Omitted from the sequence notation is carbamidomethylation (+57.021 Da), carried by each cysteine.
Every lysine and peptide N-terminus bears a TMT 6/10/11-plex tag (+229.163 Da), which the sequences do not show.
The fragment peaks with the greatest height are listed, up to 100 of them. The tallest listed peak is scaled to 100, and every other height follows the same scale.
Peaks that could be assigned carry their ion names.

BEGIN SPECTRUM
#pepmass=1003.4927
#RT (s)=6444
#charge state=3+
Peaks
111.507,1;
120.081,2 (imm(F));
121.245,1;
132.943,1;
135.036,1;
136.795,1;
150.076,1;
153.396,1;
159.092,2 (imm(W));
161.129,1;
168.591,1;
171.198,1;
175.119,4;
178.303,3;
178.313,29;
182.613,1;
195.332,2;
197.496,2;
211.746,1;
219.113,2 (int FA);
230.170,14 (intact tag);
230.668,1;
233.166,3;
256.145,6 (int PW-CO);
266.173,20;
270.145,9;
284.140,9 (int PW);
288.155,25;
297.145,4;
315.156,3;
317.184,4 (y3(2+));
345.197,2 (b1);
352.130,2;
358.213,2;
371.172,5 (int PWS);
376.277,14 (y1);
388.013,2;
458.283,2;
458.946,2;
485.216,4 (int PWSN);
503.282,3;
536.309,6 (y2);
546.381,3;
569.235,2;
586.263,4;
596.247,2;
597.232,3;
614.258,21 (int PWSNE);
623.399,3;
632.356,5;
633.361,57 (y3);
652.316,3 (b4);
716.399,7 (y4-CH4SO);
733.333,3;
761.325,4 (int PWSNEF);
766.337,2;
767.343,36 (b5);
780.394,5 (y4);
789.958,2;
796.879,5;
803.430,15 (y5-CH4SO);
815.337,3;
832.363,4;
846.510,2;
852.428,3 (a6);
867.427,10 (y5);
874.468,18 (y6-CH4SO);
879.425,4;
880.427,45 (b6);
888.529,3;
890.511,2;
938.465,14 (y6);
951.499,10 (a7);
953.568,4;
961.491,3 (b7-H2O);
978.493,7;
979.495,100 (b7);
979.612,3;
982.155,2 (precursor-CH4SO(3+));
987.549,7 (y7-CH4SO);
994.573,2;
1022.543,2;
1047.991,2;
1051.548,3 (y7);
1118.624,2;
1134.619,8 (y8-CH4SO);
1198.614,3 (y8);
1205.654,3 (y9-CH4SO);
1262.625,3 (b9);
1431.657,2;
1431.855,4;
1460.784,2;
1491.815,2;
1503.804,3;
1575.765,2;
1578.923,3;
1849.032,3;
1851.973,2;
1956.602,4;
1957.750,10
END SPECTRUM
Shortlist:
  DGSYDLVPWSNEFAFIASM(ox)PCK (very high)
Mods: oxidation on M19 | Molecular formula: C131[13C]8H204N28[15N]2O40S2 | Backbone bonds with an ion: 14 of 21 | Neutral mass: 3007.456 Da | Residues whose order the peaks leave open: G2-Y4, P8-W9, S10-A14

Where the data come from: Source organism: Arabidopsis thaliana. Conditions of this sample: strain: Col-4; material: seedlings; genotype: wild type; medium: half-strength Murashige and Skoog, 1% sucrose, agar; fraction: 5. The protease used was trypsin. MS instrument: Orbitrap Fusion Lumos | fragmentation: HCD.